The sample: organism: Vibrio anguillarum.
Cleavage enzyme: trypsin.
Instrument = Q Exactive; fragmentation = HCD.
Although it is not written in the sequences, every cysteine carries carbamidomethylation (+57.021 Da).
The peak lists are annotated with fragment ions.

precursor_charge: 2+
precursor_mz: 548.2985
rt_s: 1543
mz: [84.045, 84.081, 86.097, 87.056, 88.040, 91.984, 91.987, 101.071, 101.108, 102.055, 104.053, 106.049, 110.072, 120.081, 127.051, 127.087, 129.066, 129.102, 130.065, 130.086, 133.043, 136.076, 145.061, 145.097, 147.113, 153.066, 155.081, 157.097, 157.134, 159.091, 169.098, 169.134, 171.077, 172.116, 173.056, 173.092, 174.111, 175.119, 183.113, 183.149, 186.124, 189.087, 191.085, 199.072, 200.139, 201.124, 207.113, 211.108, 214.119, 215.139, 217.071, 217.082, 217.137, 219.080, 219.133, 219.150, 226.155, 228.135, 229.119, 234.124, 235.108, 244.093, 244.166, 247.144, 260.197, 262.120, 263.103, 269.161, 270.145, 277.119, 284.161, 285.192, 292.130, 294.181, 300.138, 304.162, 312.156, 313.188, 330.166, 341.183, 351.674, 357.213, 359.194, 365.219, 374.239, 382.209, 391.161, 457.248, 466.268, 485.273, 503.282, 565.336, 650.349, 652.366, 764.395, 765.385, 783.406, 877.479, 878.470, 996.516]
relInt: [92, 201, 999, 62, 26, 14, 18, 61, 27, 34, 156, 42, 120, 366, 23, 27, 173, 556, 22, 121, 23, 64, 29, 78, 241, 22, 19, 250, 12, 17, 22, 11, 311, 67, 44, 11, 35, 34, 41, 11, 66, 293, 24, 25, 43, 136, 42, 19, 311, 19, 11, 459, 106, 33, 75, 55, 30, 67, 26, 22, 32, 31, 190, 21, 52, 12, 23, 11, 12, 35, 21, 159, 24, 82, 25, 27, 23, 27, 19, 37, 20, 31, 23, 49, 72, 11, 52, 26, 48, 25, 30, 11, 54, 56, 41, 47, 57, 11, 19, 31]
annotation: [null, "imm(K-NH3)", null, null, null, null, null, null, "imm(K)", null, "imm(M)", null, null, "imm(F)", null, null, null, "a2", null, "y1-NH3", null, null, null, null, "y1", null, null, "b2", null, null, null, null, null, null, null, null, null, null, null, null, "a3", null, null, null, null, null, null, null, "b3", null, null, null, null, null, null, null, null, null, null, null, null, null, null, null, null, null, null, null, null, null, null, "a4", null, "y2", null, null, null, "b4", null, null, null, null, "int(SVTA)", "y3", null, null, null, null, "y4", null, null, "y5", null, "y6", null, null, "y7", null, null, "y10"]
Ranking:
  VGGVMSVTAFK (99%)
PTMs: none; Chemical formula: C49H82N12O14S; Monoisotopic mass: 1094.5794 Da; Mass error: +2.8 ppm; Intensity explained: 36%; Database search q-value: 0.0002; Order taken from the database: none
Probable second peptide in the scan: TDLNFENLK, charge 2, m/z 547.28; its peaks: 217.08 (b2), 260.20 (y2), 330.17 (b3), 374.24 (y3), 503.28 (y4), 650.35 (y5), 764.40 (y6), 877.48 (y7)